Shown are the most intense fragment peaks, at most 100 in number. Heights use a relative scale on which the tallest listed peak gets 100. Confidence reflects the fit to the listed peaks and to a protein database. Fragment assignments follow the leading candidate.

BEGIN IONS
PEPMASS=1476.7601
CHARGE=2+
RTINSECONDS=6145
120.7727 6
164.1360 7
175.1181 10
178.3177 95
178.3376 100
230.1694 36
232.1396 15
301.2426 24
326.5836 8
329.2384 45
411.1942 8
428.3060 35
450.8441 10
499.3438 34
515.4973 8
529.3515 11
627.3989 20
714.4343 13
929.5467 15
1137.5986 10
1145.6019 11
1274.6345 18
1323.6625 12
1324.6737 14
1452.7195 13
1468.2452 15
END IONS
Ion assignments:
y1: 175.1181
intact tag: 230.1694
y2: 232.1396
a1: 301.2426
b1: 329.2384
b2: 428.3060
b3: 499.3438
y5: 529.3515
b4: 627.3989
b5: 714.4343
y10: 1137.5986
b9: 1145.6019
b10: 1274.6345
y12: 1323.6625
y12 isotope: 1324.6737
y13: 1452.7195
precursor-NH3²⁺: 1468.2452
Putative IDs:
  (tmt)-VVAQSTNSEEIIEGEYNTVMLAIGR (very strong)
PTMs: a TMT 6/10/11-plex tag on the N-terminus; Calculated monoisotopic mass: 2951.5113 Da; Precursor error: -1.9 ppm; Matched intensity: 57%; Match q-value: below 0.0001; Stretches of unproven order: T6-E9, G14-E15, Y16-M20, L21-I23

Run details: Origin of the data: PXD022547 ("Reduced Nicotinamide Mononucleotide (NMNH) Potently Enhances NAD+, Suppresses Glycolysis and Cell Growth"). Source organism: Homo sapiens. Sample conditions: material: cultured cells. Digested with trypsin. Spectra were recorded on Orbitrap Fusion Lumos using HCD fragmentation.